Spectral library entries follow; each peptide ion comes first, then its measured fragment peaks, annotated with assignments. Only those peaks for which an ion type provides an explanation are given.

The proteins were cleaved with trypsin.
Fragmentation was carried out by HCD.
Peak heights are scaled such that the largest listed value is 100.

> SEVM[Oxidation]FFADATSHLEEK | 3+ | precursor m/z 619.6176
<pre>
110.071: 53 imm H
120.081: 67 imm F
129.102: 17 y1-H2O
147.113: 16 y1
189.087: 64 a2
217.082: 100 b2
316.153: 15 b3
405.197: 16 y3
442.180: 20 internal M[Oxidation]FF
624.301: 14 y11++
742.376: 17 y6
843.429: 24 y7
914.463: 25 y8
1029.482: 35 y9
1100.515: 37 y10
1247.576: 14 y11
</pre>
Match confidence: 0.99